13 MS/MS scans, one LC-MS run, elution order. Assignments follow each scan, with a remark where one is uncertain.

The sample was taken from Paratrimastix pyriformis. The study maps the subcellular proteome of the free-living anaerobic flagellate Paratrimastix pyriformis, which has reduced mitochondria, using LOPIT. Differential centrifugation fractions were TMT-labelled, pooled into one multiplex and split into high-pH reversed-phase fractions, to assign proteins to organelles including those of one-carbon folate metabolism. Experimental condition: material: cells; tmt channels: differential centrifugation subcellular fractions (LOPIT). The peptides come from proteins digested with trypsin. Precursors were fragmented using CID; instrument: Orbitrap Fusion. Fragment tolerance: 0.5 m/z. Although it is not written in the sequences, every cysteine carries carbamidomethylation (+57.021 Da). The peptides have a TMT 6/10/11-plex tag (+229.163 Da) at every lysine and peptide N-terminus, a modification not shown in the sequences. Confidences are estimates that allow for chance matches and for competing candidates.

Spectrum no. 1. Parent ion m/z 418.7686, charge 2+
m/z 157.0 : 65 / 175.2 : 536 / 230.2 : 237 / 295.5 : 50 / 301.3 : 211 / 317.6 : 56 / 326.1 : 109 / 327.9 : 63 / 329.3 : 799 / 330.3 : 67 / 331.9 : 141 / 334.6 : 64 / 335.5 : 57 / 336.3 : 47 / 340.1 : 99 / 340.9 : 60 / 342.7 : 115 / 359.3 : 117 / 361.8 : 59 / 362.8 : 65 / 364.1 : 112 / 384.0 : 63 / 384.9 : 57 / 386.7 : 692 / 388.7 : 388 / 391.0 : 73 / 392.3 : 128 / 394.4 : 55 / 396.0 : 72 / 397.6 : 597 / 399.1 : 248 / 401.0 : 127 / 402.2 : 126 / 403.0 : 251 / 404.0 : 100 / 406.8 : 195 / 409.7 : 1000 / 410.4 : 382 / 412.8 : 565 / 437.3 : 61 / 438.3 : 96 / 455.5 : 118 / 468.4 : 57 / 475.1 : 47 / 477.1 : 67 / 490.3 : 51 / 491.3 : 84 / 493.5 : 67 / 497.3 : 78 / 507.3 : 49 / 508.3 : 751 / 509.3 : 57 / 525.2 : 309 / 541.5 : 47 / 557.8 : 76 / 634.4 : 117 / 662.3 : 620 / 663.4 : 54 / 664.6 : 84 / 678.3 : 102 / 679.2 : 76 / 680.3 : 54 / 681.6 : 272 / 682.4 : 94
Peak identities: none made
Rank 1: unassigned

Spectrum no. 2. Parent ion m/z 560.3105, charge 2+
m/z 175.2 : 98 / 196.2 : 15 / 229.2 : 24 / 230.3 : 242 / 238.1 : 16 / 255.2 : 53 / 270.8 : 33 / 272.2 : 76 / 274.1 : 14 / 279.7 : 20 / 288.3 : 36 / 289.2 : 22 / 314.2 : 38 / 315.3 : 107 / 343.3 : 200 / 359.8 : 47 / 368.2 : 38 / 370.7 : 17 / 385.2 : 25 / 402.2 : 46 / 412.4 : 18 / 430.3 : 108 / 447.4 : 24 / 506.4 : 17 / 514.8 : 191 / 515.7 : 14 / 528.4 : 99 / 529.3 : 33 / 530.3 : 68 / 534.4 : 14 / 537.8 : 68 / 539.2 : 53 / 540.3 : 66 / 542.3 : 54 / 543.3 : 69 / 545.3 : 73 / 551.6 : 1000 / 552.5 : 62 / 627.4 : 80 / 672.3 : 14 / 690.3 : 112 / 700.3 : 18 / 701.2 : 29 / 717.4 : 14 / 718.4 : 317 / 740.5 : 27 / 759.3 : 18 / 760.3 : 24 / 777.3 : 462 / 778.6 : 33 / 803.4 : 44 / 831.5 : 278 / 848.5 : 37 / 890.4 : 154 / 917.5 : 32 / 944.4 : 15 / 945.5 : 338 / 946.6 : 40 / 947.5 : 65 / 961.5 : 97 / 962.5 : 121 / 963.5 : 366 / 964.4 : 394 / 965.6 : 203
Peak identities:
| m/z | ion |
|---|---|
| 551.6 | precursor-H2O(2+) |
| 777.3 | y6 |
| 945.5 | b6 |
| 718.4 | b4 |
| 831.5 | b5 |
| 343.3 | b1 |
| 690.3 | y5 |
| 430.3 | b2 |
| 315.3 | a1 |
| 175.2 | y1 |
| 272.2 | y2-NH3 |
| 545.3 | y4-NH3 |
| 530.3 | a3 |
| 540.3 | b3-H2O |
| 946.6 | b6 13C |
| 917.5 | a6 |
| 385.2 | y3-NH3 |
| 760.3 | y6-NH3 |
Rank 1: LSQCLNR (likely)

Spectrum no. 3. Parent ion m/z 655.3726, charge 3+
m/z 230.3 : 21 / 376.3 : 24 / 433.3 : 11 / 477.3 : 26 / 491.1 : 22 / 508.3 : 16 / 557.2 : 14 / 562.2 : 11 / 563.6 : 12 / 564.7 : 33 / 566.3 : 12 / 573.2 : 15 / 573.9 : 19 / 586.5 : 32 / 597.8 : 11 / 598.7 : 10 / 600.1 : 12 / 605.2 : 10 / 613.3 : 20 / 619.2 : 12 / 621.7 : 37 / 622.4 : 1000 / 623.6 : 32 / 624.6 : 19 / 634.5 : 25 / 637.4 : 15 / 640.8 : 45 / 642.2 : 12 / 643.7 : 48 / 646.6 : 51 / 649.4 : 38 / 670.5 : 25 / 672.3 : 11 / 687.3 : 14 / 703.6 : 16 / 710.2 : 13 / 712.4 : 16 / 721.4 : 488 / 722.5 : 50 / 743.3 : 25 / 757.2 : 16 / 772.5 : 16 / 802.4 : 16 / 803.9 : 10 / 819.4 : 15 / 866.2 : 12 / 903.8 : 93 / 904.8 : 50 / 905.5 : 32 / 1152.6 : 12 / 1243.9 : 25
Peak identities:
| m/z | ion |
|---|---|
| 622.4 | b10(2+) |
| 721.4 | y4 |
| 722.5 | y4 13C |
| 564.7 | b9(2+) |
| 477.3 | y2 |
| 1243.9 | b10 |
| 670.5 | b4-NH3 |
| 376.3 | y1 |
| 613.3 | b10-H2O(2+) |
Rank 1: STLRPGVGMDPFTK (very likely)

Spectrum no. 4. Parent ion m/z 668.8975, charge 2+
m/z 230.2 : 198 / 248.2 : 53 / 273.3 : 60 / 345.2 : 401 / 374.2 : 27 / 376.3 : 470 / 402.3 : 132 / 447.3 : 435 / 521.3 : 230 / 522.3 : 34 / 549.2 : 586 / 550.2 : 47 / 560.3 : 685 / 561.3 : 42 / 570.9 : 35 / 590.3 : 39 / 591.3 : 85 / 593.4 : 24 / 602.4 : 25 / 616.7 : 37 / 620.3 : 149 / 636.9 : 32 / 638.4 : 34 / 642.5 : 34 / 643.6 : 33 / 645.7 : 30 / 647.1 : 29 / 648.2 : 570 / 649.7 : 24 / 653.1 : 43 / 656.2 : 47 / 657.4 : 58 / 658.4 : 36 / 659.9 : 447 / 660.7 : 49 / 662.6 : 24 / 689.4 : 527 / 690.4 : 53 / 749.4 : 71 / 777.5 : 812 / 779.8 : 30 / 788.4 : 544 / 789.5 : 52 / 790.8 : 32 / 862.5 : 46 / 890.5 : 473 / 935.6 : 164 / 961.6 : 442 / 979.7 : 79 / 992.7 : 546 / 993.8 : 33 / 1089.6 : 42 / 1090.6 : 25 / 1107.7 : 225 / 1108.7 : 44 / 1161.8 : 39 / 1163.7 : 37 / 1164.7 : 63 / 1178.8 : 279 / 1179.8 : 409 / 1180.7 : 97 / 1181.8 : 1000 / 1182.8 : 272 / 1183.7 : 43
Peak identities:
| m/z | ion |
|---|---|
| 777.5 | b5 |
| 560.3 | y3 |
| 549.2 | a3 |
| 648.2 | b4 |
| 689.4 | y4 |
| 890.5 | b6 |
| 376.3 | y1 |
| 659.9 | precursor-H2O(2+) |
| 961.6 | b7 |
| 447.3 | y2 |
| 345.2 | y4(2+) |
| 620.3 | a4 |
| 402.3 | a2 |
| 749.4 | a5 |
| 690.4 | y4 13C |
| 862.5 | a6 |
| 561.3 | y3 13C |
Rank 1: EAFAELAK (long shot)

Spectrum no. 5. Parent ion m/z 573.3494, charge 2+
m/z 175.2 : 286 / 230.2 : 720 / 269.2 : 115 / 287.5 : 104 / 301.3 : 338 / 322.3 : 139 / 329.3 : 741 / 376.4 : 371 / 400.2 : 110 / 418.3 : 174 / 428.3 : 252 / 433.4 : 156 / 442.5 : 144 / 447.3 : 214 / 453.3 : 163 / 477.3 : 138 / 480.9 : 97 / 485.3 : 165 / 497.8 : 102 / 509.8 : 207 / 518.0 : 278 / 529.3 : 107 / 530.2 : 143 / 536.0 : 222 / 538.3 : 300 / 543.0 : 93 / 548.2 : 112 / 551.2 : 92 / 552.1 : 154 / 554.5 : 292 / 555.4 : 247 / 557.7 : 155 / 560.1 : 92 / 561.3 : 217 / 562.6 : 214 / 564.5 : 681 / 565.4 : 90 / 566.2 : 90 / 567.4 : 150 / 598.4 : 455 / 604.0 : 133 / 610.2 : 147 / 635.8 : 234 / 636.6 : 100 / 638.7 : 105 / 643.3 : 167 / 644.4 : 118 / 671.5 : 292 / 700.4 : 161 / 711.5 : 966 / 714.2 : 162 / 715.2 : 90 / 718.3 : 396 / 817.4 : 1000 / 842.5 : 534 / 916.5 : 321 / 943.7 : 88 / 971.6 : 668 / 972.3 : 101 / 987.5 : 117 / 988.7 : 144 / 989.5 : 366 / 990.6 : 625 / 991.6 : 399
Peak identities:
| m/z | ion |
|---|---|
| 817.4 | y7 |
| 711.5 | b5 |
| 329.3 | b1 |
| 564.5 | precursor-H2O(2+) |
| 971.6 | b7 |
| 842.5 | b6 |
| 598.4 | b4 |
| 718.3 | y6 |
| 301.3 | a1 |
| 175.2 | y1 |
| 428.3 | b2 |
| 643.3 | y5-H2O |
| 485.3 | b3 |
| 530.2 | y4-H2O |
| 548.2 | y4 |
| 400.2 | a2 |
Rank 1: VVGLLMER (near certain)

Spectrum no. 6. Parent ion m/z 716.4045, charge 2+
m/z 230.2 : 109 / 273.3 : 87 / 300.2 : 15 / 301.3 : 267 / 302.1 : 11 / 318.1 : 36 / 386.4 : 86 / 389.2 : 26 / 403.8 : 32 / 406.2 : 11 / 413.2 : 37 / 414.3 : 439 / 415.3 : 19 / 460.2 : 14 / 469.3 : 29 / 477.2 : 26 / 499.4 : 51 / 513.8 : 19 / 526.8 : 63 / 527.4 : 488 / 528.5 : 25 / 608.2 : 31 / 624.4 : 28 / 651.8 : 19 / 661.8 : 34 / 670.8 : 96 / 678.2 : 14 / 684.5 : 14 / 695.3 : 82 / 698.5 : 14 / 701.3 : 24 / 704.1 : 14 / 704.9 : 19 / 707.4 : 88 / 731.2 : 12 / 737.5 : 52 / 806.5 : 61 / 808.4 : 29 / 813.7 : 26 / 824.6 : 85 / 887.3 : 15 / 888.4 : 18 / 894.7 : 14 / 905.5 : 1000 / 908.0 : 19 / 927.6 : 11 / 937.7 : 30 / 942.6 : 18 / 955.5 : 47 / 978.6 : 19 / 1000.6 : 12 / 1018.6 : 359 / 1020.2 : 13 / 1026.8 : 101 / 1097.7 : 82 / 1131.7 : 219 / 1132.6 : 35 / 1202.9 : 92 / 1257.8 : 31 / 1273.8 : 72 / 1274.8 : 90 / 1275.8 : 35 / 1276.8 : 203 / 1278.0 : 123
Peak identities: none made
Rank 1: no reliable match

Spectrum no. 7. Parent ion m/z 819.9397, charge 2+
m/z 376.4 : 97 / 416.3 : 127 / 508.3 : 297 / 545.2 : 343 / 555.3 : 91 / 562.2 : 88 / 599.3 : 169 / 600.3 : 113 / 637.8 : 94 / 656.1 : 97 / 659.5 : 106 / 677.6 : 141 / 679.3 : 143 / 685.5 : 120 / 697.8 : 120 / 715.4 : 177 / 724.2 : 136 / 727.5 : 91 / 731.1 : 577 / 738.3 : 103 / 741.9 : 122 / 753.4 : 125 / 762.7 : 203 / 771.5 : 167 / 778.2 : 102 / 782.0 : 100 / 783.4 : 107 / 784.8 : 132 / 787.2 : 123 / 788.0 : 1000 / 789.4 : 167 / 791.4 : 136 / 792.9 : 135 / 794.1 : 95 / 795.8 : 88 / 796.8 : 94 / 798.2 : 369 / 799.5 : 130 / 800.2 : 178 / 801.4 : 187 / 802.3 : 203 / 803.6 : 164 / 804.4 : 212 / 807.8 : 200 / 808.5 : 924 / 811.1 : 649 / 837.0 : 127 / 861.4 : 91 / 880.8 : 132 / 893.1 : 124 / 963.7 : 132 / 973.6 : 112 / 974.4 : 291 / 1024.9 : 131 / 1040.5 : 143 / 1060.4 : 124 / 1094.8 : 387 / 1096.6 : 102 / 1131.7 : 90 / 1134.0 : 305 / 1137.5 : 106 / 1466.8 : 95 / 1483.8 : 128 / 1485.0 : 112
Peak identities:
| m/z | ion |
|---|---|
| 811.1 | precursor-H2O(2+) |
| 1094.8 | y9 |
| 545.2 | b3 |
| 974.4 | b7 |
| 1137.5 | b8 |
| 659.5 | b4 |
| 778.2 | y6 |
| 861.4 | b6 |
Rank 1: TVDNMALYVVER (long shot)

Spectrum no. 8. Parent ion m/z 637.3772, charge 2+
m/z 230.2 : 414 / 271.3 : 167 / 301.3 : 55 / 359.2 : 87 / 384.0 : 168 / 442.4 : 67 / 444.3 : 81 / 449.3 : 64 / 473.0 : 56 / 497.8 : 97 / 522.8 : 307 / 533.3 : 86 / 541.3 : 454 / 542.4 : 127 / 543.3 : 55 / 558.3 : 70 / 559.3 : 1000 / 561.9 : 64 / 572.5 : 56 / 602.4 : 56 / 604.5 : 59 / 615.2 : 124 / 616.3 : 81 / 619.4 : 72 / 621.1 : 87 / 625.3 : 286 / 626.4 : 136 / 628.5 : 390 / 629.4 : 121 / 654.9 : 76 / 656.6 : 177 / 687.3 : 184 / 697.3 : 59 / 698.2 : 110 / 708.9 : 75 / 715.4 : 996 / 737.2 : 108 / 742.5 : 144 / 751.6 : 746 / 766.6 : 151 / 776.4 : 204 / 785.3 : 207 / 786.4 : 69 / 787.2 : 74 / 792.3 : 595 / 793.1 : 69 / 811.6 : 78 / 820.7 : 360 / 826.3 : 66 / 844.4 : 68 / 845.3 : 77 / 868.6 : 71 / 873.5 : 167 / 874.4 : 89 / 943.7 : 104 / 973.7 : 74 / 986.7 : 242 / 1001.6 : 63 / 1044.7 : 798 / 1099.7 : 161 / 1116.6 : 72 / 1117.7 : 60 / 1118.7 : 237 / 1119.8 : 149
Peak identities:
| m/z | ion |
|---|---|
| 559.3 | b3 |
| 715.4 | y5 |
| 541.3 | b3-H2O |
| 628.5 | precursor-H2O(2+) |
| 986.7 | b6 |
| 687.3 | b4 |
| 873.5 | b5 |
| 1099.7 | b7 |
| 542.4 | b3-H2O 13C |
| 943.7 | y7 |
| 874.4 | b5 13C |
| 444.3 | b2 |
Rank 1: TLDQWLLR (very likely)

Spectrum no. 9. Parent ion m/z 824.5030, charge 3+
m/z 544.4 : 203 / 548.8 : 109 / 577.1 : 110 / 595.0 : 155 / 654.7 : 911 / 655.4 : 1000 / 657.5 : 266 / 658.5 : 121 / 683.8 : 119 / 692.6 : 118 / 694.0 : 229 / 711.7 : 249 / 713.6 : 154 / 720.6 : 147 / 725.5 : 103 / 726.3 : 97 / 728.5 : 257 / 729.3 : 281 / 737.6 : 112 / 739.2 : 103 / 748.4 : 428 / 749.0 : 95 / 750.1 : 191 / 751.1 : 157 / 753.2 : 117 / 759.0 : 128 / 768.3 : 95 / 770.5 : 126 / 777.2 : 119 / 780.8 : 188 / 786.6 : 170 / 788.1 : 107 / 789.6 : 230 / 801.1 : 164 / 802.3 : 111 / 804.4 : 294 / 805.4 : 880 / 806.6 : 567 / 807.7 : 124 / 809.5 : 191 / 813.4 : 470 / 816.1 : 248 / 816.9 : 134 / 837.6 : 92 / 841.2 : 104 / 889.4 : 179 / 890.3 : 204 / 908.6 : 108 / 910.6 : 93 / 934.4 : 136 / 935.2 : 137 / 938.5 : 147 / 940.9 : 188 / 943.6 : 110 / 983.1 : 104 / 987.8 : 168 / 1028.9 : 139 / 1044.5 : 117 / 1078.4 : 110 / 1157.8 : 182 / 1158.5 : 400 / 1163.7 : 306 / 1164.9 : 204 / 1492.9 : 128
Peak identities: none made
Rank 1: not identified

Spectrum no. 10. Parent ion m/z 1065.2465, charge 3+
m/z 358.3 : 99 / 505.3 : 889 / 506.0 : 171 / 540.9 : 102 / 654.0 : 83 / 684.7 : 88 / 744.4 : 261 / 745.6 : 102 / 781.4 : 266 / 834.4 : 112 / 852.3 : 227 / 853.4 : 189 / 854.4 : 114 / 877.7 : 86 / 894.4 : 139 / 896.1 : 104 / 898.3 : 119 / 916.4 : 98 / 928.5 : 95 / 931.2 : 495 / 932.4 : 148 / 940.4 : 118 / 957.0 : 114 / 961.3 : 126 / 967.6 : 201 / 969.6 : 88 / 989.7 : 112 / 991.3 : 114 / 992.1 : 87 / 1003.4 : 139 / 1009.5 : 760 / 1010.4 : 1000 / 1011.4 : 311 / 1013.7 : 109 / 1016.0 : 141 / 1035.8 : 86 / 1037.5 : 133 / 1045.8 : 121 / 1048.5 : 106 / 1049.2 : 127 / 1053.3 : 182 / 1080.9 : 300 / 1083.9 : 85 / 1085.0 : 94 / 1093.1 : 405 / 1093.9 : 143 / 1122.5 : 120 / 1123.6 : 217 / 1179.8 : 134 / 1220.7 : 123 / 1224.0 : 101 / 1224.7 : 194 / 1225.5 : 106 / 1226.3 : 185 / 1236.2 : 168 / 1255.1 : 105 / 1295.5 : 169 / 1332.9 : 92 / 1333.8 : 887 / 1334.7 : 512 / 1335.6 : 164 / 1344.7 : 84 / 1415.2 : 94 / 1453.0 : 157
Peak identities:
| m/z | ion |
|---|---|
| 1010.4 | b7 |
| 505.3 | y8(2+) |
| 1333.8 | b10 |
| 1009.5 | y8 |
| 1334.7 | b10 13C |
| 931.2 | y17(2+) |
| 1093.1 | b19(2+) or y20(2+) |
| 1011.4 | b7 13C |
| 1080.9 | y9 |
| 744.4 | y5 |
| 1123.6 | b8 |
| 1179.8 | y10 |
| 1220.7 | b9 |
| 540.9 | y9(2+) |
| 358.3 | y1-H2O |
Rank 1: LTDFGSCLPIPTGPDDVVAPPAPGTIK (very likely)

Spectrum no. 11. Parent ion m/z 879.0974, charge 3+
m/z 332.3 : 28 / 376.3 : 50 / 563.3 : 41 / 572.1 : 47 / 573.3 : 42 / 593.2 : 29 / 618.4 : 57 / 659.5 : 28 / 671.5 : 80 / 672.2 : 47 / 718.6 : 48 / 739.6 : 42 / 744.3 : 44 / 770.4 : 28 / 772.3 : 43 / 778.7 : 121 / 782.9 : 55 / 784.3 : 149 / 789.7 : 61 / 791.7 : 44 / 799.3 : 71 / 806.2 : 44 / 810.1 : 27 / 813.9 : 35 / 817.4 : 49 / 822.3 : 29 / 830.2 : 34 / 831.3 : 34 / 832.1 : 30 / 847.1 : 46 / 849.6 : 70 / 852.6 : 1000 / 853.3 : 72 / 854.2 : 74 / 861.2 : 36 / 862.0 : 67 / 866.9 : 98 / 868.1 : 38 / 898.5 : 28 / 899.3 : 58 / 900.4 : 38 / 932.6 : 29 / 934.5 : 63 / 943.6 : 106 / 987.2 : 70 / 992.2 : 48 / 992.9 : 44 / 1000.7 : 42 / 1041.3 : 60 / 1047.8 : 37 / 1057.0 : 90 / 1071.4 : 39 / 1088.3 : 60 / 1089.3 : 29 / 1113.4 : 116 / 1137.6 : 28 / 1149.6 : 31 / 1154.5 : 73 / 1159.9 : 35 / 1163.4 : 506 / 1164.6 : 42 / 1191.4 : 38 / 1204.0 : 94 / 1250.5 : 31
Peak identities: none made
Rank 1: not identified

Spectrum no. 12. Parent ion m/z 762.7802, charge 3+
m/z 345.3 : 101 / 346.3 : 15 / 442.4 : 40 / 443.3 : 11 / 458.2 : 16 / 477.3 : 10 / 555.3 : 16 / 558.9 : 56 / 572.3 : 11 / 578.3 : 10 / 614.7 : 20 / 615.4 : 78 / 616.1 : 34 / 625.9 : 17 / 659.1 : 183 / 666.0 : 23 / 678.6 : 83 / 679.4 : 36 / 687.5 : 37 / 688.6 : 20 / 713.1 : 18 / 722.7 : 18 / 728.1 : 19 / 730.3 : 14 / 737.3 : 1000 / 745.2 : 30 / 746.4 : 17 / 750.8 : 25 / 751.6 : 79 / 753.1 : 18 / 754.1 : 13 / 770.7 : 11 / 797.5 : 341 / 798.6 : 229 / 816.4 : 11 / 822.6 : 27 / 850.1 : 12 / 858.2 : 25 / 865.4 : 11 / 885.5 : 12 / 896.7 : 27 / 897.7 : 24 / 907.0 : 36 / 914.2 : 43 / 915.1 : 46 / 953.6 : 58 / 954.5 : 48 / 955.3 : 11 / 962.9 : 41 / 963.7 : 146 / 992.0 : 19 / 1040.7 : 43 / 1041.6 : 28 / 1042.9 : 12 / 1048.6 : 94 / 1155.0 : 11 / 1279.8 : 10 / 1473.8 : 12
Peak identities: none made
Rank 1: not identified

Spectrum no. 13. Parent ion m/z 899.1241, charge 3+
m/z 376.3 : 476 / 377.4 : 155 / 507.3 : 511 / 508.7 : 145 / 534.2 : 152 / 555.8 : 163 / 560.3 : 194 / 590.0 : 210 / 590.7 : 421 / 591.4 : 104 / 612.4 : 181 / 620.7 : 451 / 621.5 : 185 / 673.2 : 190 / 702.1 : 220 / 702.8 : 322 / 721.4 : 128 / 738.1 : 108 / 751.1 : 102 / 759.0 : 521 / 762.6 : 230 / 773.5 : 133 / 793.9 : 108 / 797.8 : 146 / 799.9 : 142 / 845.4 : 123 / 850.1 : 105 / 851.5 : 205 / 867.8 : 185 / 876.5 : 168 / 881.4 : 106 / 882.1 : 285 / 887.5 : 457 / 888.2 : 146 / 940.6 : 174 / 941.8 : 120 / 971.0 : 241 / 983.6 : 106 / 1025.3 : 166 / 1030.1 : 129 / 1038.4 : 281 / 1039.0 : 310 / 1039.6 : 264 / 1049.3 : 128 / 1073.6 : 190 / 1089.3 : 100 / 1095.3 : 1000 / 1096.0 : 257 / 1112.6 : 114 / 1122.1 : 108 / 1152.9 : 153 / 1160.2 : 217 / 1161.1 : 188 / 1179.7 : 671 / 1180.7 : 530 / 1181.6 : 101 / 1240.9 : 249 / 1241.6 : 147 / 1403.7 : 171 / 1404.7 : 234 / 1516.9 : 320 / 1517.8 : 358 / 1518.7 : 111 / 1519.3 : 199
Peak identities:
| m/z | ion |
|---|---|
| 1095.3 | b17(2+) |
| 1179.7 | y8 |
| 1180.7 | y8 13C |
| 759.0 | b11(2+) |
| 507.3 | y2 |
| 376.3 | y1 |
| 620.7 | y3 |
| 590.7 | y8(2+) |
| 1517.8 | b11 13C |
| 702.8 | b10(2+) |
| 1516.9 | b11 |
| 1240.9 | b9 |
| 621.5 | y3 13C |
| 940.6 | b6 |
| 1403.7 | b10 |
| 377.4 | y1 13C |
| 941.8 | b6 13C |
| 881.4 | b13(2+) |
Rank 1: VFDFAMNGEYLPFEDAIMK (near certain)